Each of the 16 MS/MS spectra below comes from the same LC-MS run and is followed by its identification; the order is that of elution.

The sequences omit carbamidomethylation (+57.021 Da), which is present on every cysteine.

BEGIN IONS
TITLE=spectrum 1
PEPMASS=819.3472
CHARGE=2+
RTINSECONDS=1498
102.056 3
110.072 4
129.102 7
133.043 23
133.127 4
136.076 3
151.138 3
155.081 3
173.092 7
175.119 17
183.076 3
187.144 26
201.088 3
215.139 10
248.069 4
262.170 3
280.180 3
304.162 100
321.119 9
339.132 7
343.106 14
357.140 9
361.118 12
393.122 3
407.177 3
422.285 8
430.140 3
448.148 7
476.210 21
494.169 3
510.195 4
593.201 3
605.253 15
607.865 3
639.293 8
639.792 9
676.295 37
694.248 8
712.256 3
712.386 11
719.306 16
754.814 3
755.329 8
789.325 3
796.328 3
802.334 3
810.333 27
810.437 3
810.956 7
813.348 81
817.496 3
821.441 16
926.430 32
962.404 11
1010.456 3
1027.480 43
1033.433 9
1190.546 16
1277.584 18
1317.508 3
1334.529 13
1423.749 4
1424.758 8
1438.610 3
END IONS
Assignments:
mz,ion
304.162,y_2
813.348,y_7
1027.480,y_9
676.295,y_6
926.430,y_8
810.333,precursor-H2O++
187.144,int(TI-CO)
133.043,Imm-C(cam)
476.210,y_4
1277.584,y_11
175.119,y_1
719.306,y_12++
1190.546,y_10
605.253,y_5
343.106,b_3-H2O
1334.529,b_12
361.118,b_3
962.404,b_8
215.139,int(TI)
1033.433,b_9
639.792,y_11++ 13C
694.248,b_6-H2O
639.293,y_11++
448.148,b_4
173.092,a_2
110.072,Imm-H
248.069,int(CS)
201.088,b_2
136.076,Imm-Y
407.177,y_7++
712.256,b_6
102.056,a_1
1010.456,y_9-NH3
430.140,b_4-H2O
183.076,b_2-H2O
754.814,y_13++
593.201,b_5-H2O
796.328,y_7-NH3
Possible peptides: {"EACSYTIHAEGDER": 0.99}
Elemental formula: C66H100N20O27S; Calculated mass: 1636.6787 Da; Backbone bonds with an ion: 12 of 13

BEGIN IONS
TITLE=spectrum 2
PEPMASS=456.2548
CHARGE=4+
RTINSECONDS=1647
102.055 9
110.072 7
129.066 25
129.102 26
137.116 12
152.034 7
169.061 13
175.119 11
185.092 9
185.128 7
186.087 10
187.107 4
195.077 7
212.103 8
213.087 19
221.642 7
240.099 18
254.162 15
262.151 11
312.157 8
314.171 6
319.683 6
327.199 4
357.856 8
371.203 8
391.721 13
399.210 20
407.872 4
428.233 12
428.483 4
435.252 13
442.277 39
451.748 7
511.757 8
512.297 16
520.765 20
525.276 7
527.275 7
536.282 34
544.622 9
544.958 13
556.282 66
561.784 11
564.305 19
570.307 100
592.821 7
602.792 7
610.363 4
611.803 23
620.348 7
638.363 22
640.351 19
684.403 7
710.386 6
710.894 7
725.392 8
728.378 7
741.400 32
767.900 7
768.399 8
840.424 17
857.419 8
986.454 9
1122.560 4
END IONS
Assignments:
mz,ion
570.307,y_15+++
536.282,y_9++
741.400,y_6
638.363,b_6
399.210,y_3
640.351,y_5
512.297,y_4
435.252,y_7++
175.119,y_1
262.151,y_2
371.203,y_6++
357.856,y_9+++
728.378,y_13++
620.348,b_6-H2O
527.275,y_9-H2O++
592.821,y_10++
525.276,int(PRPSS)
110.072,Imm-H
451.748,precursor-H2O++++
319.683,b_6++
610.363,a_6
Possible peptides: {"LPRPSSLSDKTQLHSR": 0.99}
Elemental formula: C77H132N26O25; Calculated mass: 1820.9857 Da; Backbone bonds with an ion: 11 of 15

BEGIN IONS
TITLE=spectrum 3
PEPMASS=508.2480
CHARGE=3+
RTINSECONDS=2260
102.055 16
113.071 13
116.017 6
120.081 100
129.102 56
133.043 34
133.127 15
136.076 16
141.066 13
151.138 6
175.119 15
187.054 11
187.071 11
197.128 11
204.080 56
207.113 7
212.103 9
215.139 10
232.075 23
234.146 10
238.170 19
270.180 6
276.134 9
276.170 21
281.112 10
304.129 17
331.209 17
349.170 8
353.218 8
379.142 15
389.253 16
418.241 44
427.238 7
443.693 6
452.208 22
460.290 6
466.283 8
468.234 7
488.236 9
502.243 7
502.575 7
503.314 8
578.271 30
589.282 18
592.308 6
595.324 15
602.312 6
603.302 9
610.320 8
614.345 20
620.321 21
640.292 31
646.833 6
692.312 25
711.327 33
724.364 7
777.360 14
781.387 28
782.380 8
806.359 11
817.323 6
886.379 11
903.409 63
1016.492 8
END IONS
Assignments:
mz,ion
120.081,Imm-F
903.409,y_8
204.080,a_2
418.241,y_4
133.043,a_1
578.271,y_5
692.312,y_6
232.075,b_2
452.208,y_8++
276.170,int(FK)
620.321,b_5
331.209,y_3
389.253,int(FKI)
175.119,y_1
379.142,b_3
886.379,y_8-NH3
806.359,y_7
212.103,int(PN)
1016.492,y_9
502.575,precursor-NH3+++
502.243,precursor-H2O+++
460.290,int(AFKI)
602.312,b_5-H2O
443.693,y_8-NH3++
Possible peptides: {"CAFKIPNNCSGVR": 0.99}
Elemental formula: C63H103N21O19S2; Calculated mass: 1521.7181 Da; Backbone bonds with an ion: 10 of 12

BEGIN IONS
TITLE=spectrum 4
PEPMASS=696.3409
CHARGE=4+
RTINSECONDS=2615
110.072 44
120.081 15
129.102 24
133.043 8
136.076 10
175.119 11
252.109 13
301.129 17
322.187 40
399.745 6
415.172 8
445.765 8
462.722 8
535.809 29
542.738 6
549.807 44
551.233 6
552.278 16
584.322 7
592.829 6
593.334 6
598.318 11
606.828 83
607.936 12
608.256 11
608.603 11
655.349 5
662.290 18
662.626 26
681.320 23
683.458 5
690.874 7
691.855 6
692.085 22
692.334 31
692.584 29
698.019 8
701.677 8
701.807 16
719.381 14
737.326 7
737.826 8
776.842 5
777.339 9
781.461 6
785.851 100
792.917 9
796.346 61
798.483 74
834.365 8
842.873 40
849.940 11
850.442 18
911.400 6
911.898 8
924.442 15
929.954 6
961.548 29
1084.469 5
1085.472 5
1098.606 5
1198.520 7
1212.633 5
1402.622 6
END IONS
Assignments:
mz,ion
785.851,y_13++
606.828,b_10++
798.483,b_7
796.346,y_6
549.807,b_9++
110.072,Imm-H
322.187,y_2
842.873,y_14++
692.334,precursor-NH3++++ 13C
692.584,precursor-NH3++++ 13C2
961.548,b_8
662.626,y_16+++ 13C
681.320,y_5
692.085,precursor-NH3++++
850.442,b_15++ 13C
662.290,y_16+++
301.129,int(YH)
701.807,y_11++
552.278,y_4
120.081,Imm-F
924.442,y_7
719.381,b_13++
252.109,int(HN)
607.936,y_15+++
849.940,b_15++
598.318,b_10-NH3++
175.119,y_1
136.076,Imm-Y
792.917,b_14++
777.339,y_13-NH3++
415.172,int(YHN)
133.043,Imm-C(cam)
911.898,y_15++ 13C
462.722,y_7++
737.826,y_12++ 13C
834.365,y_14-NH3++
737.326,y_12++
690.874,b_12++
1198.520,y_9
929.954,b_16++
911.400,y_15++
542.738,y_8++
399.745,b_7++
781.461,b_7-NH3
776.842,y_13-H2O++
1098.606,b_9
683.458,b_6
1085.472,y_8 13C
1084.469,y_8
655.349,b_11++
Possible peptides: {"RKLTALDYHNPAGFNCKDETEFR": 0.99}
Elemental formula: C121H184N36O38S; Calculated mass: 2781.3293 Da; Backbone bonds with an ion: 16 of 22

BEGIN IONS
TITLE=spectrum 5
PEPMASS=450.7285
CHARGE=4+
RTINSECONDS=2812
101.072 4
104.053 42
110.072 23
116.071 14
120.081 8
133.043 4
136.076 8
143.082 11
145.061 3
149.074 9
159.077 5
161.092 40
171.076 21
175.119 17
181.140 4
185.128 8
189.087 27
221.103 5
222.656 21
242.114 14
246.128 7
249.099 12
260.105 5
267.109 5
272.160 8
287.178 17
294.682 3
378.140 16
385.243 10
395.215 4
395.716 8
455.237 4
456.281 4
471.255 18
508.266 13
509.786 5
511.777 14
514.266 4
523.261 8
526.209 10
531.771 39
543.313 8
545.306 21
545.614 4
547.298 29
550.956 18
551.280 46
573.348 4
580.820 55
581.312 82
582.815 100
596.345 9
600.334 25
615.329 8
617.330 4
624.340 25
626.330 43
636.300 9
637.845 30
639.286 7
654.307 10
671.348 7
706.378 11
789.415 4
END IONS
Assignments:
mz,ion
581.312,y_9++
104.053,Imm-M
531.771,y_8++
637.845,y_10++
110.072,Imm-H
222.656,y_3++
471.255,y_11+++
175.119,y_1
287.178,y_4++
706.378,y_11++
526.209,b_4
523.261,y_8-NH3++
639.286,b_5
671.348,y_5-NH3
260.105,b_2
789.415,y_6
395.215,y_6++
514.266,y_12+++
573.348,y_4
133.043,Imm-C(cam)
101.072,Imm-Q
Possible peptides: {"MQEHIVCLTDEIRR": 0.99}
Elemental formula: C74H126N24O24S2; Calculated mass: 1798.8818 Da; Backbone bonds with an ion: 9 of 13

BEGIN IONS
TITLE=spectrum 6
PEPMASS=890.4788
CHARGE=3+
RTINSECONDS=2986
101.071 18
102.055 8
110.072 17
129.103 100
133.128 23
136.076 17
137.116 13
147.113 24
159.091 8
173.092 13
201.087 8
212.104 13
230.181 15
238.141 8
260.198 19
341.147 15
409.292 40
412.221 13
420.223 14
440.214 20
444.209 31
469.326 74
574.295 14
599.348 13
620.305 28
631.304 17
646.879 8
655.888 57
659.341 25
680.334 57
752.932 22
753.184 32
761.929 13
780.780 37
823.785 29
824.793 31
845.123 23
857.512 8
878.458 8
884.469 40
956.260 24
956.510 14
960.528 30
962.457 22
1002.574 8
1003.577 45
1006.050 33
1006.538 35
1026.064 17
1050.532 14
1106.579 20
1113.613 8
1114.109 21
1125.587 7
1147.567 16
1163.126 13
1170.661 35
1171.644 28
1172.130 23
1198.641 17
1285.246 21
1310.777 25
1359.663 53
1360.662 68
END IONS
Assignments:
mz,ion
129.103,y_1-H2O
1360.662,y_12 13C
680.334,y_12++
655.888,b_12++
1359.663,y_12
884.469,precursor-H2O+++
1006.050,y_18++
444.209,b_4
823.785,y_22+++
620.305,y_5
1310.777,b_12
659.341,b_6
147.113,y_1
962.457,y_8
752.932,b_14-H2O++
101.071,Imm-Q
1147.567,y_10
574.295,y_10++
420.223,y_3
173.092,a_2
761.929,b_14++
599.348,b_11++
159.091,Imm-W
102.055,Imm-E
1113.613,y_20++
201.087,b_2
646.879,b_12-H2O++
1125.587,b_21++
Possible peptides: {"AEKDSKPIKVTLPDGKQVDAESWK": 0.90}
Elemental formula: C118H193N31O39; Calculated mass: 2668.4072 Da; Backbone bonds with an ion: 10 of 23

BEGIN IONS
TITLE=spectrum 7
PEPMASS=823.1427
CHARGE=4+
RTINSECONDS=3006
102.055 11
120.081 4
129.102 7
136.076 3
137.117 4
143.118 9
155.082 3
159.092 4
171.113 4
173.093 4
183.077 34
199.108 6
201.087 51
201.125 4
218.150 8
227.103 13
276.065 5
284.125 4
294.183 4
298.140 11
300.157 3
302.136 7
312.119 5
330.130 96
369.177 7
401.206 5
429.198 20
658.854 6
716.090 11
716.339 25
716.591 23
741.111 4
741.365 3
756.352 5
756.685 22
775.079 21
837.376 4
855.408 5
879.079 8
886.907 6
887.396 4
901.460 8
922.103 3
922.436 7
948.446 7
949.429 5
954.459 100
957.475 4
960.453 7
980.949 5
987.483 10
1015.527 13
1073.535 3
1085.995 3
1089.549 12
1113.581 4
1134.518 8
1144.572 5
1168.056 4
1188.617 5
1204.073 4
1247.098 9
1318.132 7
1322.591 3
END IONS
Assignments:
mz,ion
954.459,y_26+++
330.130,b_3
201.087,b_2
183.077,b_2-H2O
429.198,b_4
227.103,int(PE)
1089.549,y_10
298.140,int(PEA)
102.055,a_1
987.483,y_27+++
1247.098,y_22++
879.079,y_24+++
218.150,y_2
901.460,y_8
369.177,int(PEAA)
922.436,y_25+++ 13C
1318.132,y_24++
302.136,a_3
129.102,y_1-H2O
199.108,int(PE-CO)
658.854,y_12++
1188.617,y_11
855.408,y_23+++
312.119,b_3-H2O
401.206,a_4
173.093,a_2
1168.056,y_20++
201.125,y_2-NH3
300.157,int(AEV)
922.103,y_25+++
Possible peptides: {"[Acetyl]-SAEVPEAASAEEQKEMEDKVTSPEKAEEAK": 0.90}
Elemental formula: C136H221N35O57S; Calculated mass: 3288.5191 Da; Backbone bonds with an ion: 13 of 29

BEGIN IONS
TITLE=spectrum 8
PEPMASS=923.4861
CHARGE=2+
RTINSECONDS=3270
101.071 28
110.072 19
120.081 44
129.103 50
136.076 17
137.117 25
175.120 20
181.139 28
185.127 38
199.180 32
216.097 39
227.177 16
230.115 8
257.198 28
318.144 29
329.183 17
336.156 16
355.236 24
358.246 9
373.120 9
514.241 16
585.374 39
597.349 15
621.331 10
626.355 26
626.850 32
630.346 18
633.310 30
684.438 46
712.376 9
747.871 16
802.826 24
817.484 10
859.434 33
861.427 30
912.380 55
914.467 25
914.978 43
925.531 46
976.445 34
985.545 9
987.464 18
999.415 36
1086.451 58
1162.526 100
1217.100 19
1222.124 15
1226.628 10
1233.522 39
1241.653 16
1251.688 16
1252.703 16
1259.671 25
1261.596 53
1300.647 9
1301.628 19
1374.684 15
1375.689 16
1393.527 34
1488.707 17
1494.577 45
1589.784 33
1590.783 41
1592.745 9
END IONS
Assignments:
mz,ion
1162.526,y_9
1261.596,y_10
684.438,b_6
914.978,precursor-NH3++
1590.783,y_13 13C
585.374,b_5
976.445,y_8
859.434,y_14++
1589.784,y_13
861.427,y_7
633.310,y_5
257.198,b_2
101.071,Imm-Q
914.467,precursor-H2O++
175.120,y_1
1488.707,y_12
329.183,int(TNL)
1375.689,y_11 13C
1374.684,y_11
985.545,b_8
358.246,b_3
Possible peptides: {"KKTNLVWDEVSGQWR": 0.99}
Elemental formula: C83H128N24O24; Calculated mass: 1844.9533 Da; Backbone bonds with an ion: 10 of 14

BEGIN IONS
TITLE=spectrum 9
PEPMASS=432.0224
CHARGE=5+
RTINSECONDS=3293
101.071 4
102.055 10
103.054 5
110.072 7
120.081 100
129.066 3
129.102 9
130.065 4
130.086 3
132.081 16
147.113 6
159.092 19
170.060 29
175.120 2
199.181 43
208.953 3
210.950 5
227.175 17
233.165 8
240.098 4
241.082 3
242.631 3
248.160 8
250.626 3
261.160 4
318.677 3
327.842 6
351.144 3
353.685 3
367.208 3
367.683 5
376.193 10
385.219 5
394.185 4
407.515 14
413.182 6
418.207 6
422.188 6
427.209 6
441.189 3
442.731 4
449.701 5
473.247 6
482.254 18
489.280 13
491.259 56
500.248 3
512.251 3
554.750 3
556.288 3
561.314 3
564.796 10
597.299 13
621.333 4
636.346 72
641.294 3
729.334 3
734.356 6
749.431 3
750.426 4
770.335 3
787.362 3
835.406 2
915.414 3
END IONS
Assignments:
mz,ion
120.081,Imm-F
491.259,y_8++
159.092,Imm-W
482.254,y_8-H2O++
597.299,int(PLRDD)
564.796,y_9++
102.055,Imm-E
129.102,y_1-H2O
248.160,y_2
233.165,int(LF-CO)
110.072,Imm-H
413.182,b_3-NH3
147.113,y_1
327.842,y_8+++
734.356,int(PLRDDH)
449.701,b_7-NH3++
385.219,y_3
101.071,Imm-Q
442.731,y_7++
621.333,y_10++
394.185,b_6++
261.160,int(LF)
770.335,b_6-NH3
641.294,b_5-NH3
130.086,y_1-NH3
512.251,b_4-NH3
250.626,y_4++
915.414,b_7
787.362,b_6
367.208,y_3-H2O
500.248,y_4
Possible peptides: {"WDKVEEQLFPLRDDHTK": 0.99}
Elemental formula: C97H146N26O30; Calculated mass: 2155.0698 Da; Backbone bonds with an ion: 9 of 16

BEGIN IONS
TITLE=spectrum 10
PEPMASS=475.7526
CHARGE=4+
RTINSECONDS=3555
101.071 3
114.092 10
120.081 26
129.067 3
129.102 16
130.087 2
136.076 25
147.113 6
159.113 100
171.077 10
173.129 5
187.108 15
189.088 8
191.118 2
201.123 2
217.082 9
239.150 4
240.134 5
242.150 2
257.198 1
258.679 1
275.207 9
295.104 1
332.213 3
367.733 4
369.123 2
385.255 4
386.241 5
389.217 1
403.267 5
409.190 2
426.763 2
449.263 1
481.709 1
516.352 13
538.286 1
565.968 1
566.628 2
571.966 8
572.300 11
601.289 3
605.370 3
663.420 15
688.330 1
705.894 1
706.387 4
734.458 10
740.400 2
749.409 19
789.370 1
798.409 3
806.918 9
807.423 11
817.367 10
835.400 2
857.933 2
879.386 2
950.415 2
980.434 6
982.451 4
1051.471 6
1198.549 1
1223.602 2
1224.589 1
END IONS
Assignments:
mz,ion
159.113,a_2
120.081,Imm-F
136.076,Imm-Y
749.409,y_12++
129.102,y_1-H2O
187.108,b_2
663.420,y_5
516.352,y_4
807.423,y_13++ 13C
572.300,y_14+++ 13C
734.458,y_6
806.918,y_13++
217.082,int(TD)
275.207,y_2
571.966,y_14+++
189.088,int(TD-CO)
147.113,y_1
173.129,int(VT-CO)
403.267,y_3
386.241,y_3-NH3
385.255,y_3-H2O
367.733,y_6++
101.071,Imm-Q
332.213,y_5++
798.409,y_13-NH3++
242.150,int(LQ)
201.123,int(VT)
130.087,y_1-NH3
740.400,y_12-H2O++
538.286,y_13+++
389.217,int(FLQ)
258.679,y_4++
705.894,y_11++
449.263,y_7++
257.198,y_2-H2O
Possible peptides: {"SVTDSIRDEYAFLQKK": 0.99}
Elemental formula: C84H134N22O28; Calculated mass: 1898.9738 Da; Backbone bonds with an ion: 11 of 15

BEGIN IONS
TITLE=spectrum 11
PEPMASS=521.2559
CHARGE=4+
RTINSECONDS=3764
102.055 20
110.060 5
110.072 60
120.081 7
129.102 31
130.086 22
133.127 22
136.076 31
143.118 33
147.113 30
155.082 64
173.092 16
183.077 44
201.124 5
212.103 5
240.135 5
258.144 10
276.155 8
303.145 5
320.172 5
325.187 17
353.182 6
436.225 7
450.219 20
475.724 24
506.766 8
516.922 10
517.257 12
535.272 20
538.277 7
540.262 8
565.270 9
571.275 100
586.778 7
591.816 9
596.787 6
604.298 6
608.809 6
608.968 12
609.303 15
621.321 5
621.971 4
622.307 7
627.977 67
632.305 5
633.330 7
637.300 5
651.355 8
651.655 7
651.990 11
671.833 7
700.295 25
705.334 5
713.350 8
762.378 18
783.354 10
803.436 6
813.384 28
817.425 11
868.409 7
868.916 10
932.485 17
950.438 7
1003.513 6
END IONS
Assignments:
mz,ion
571.275,y_13+++
627.977,y_15+++
110.072,Imm-H
183.077,b_2-H2O
129.102,y_1-H2O
136.076,Imm-Y
147.113,y_1
813.384,y_6
700.295,y_5
475.724,y_7++
130.086,y_1-NH3
102.055,a_1
173.092,a_2
609.303,y_14+++ 13C
517.257,y_12+++ 13C
608.968,y_14+++
651.990,y_16+++ 13C
516.922,y_12+++
258.144,y_2-H2O
540.262,y_4
276.155,y_2
651.655,y_16+++
950.438,y_7
596.787,y_9++
353.182,b_4-H2O
1003.513,b_9
632.305,y_10++
320.172,int(YR)
Possible peptides: {"EAGLYREALEHLCTYEK": 0.99}
Elemental formula: C91H140N24O30S; Calculated mass: 2080.9888 Da; Backbone bonds with an ion: 14 of 16

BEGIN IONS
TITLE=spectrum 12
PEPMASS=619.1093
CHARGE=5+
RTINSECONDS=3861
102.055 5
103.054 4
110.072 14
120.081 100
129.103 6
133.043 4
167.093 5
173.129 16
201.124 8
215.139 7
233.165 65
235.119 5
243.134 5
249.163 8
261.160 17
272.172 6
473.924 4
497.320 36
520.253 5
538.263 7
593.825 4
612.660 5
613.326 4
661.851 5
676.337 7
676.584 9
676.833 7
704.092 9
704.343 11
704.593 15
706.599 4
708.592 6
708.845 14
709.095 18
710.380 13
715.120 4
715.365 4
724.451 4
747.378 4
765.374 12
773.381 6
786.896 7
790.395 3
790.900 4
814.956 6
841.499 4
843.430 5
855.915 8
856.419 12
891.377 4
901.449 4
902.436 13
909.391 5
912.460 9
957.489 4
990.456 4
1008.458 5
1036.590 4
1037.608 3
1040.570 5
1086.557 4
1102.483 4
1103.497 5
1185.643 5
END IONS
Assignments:
mz,ion
120.081,Imm-F
233.165,a_2
497.320,y_4
261.160,b_2
173.129,int(VT-CO)
110.072,Imm-H
710.380,y_12++
765.374,y_19+++
856.419,y_14++ 13C
912.460,y_15++
855.915,y_14++
249.163,y_4++
201.124,int(VT)
215.139,int(TL)
272.172,y_2
661.851,y_11++
243.134,int(LE)
235.119,int(HP)
102.055,Imm-E
1185.643,y_10
133.043,Imm-C(cam)
901.449,y_23+++
790.900,y_13++ 13C
473.924,y_12+++
724.451,y_6
790.395,y_13++
Possible peptides: {"FLEGTLHPCNVLMCPHTCVTNLPKPR": 0.90}
Elemental formula: C134H215N39O37S4; Calculated mass: 3090.5024 Da; Backbone bonds with an ion: 12 of 25

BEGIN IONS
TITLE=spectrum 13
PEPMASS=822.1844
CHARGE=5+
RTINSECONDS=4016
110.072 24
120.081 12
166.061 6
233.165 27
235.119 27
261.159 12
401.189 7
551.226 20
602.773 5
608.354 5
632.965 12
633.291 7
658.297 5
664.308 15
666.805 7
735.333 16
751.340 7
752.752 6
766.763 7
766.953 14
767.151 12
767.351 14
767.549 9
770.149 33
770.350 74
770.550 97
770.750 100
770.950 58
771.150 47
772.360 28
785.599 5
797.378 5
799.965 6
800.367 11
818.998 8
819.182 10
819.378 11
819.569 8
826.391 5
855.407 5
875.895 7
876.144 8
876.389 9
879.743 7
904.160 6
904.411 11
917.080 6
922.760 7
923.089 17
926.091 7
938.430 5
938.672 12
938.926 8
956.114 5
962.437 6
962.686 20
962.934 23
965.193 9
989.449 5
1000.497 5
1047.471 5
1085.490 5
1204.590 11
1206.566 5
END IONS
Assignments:
mz,ion
770.750,y_31^5 13C3
770.550,y_31^5 13C2
770.350,y_31^5 13C
770.149,y_31^5
233.165,a_2
110.072,Imm-H
551.226,y_4
923.089,y_22+++ 13C
735.333,y_12++
664.308,y_5
261.159,b_2
120.081,Imm-F
632.965,y_15+++
922.760,y_22+++
401.189,y_6++
879.743,y_21+++
666.805,y_11++
658.297,y_11-NH3++
608.354,b_5
797.378,y_19+++
855.407,b_7
602.773,y_10++
826.391,y_20+++
989.449,y_8
Possible peptides: {"IFPHLCSLCNVECSHLKDWIQHQNTSTHIESCR": 0.90}
Elemental formula: C174H268N54O54S4; Calculated mass: 4105.8768 Da; Backbone bonds with an ion: 15 of 32

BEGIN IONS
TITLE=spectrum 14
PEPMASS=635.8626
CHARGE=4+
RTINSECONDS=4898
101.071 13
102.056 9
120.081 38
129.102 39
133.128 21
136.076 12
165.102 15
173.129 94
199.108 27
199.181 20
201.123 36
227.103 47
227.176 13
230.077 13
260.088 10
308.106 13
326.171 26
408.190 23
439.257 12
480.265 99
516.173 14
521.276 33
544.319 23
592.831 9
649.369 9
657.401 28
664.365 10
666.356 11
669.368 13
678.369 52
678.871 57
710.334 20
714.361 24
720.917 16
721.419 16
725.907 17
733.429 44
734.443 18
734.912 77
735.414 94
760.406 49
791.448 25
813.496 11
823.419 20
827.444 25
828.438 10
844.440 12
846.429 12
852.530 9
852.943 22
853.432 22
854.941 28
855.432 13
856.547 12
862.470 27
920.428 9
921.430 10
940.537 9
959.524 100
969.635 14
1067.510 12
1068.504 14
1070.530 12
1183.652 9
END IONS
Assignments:
mz,ion
959.524,y_8
480.265,y_8++
735.414,b_13++ 13C
734.912,b_13++
678.871,b_12++ 13C
678.369,b_12++
733.429,y_6
129.102,y_1-H2O
120.081,Imm-F
521.276,y_4
862.470,y_7
326.171,int(PEV)
791.448,b_14++
408.190,y_3
725.907,b_13-H2O++
669.368,b_12-H2O++
439.257,int(IPEV)
666.356,b_6
1183.652,b_10
102.056,Imm-E
Possible peptides: {"KLSAEHKEFITALIPEVILCTK": 0.90}
Elemental formula: C116H194N28O33S; Calculated mass: 2539.4084 Da; Backbone bonds with an ion: 9 of 21

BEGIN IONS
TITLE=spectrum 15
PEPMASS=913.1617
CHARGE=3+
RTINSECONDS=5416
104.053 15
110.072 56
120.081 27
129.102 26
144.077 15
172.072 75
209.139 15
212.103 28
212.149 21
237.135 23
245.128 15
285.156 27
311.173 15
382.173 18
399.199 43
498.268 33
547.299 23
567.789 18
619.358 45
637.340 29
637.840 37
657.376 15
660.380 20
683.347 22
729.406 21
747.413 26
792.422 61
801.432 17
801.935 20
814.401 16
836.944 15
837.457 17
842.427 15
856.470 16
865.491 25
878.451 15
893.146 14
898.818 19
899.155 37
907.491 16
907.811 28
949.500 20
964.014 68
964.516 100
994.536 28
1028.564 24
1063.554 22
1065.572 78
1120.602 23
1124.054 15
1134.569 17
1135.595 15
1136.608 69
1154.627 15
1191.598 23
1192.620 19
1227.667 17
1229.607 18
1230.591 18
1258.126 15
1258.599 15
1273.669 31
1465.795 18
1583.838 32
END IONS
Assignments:
mz,ion
964.516,y_17++ 13C
1065.572,y_9
1136.608,y_10
964.014,y_17++
792.422,y_14++
110.072,Imm-H
619.358,y_5
399.199,int(NVNA)
637.840,y_11++ 13C
1583.838,y_14
1273.669,y_11
637.340,y_11++
994.536,y_8
285.156,int(VNA)
120.081,Imm-F
865.491,y_7
1120.602,y_20++
907.491,precursor-NH3+++
311.173,int(VPN)
Possible peptides: {"[Carbamyl]-KLNVNAKPFVPNVHAAEFVPSFLR": 0.90}
Elemental formula: C128H197N35O32; Calculated mass: 2736.4864 Da; Backbone bonds with an ion: 9 of 23

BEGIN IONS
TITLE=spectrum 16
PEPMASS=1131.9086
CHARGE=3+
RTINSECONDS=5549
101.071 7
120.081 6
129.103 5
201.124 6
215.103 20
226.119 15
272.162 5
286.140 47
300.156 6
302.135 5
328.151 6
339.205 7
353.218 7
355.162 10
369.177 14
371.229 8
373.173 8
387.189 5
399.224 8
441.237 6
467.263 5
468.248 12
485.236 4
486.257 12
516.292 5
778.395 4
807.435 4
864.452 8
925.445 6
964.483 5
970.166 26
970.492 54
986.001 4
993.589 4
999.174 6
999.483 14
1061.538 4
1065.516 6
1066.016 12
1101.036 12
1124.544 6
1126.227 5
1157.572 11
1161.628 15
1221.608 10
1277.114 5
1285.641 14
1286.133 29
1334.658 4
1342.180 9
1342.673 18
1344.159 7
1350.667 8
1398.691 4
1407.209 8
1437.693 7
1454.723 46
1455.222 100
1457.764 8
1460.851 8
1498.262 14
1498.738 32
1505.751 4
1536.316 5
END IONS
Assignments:
mz,ion
1455.222,y_26++ 13C
286.140,b_3
1454.723,y_26++
1286.133,y_23++ 13C
215.103,b_2
1342.673,y_24++ 13C
1161.628,y_12
1285.641,y_23++
1498.262,y_27++
1066.016,y_19++ 13C
486.257,b_5
1101.036,y_20++
468.248,b_5-H2O
1157.572,y_21++
1221.608,y_22++
1342.180,y_24++
371.229,a_4
399.224,b_4
864.452,y_9
339.205,int(PQL)
101.071,Imm-Q
120.081,Imm-F
1065.516,y_19++
300.156,int(DAL)
1126.227,precursor-NH3+++
1277.114,y_23-NH3++
129.103,y_1-H2O
467.263,int(PQLQ)
387.189,int(DALS)
272.162,int(ALS)
807.435,y_8
Possible peptides: {"VDALSPQLQQLACECYSRLPSLGAGFSQGLK": 0.90}
Elemental formula: C147H237N41O47S2; Calculated mass: 3392.6857 Da; Backbone bonds with an ion: 13 of 30

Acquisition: The material is from Homo sapiens. Sample details: extract: whole proteome; method: triplex SILAC (light/medium/heavy), basic reversed-phase fractionation, Q Exactive; silac mix: light DMSO, medium lenalidomide 1 uM, heavy lenalidomide 10 uM; fraction: 06. Protease for the digest: trypsin. Fragmentation was done with HCD.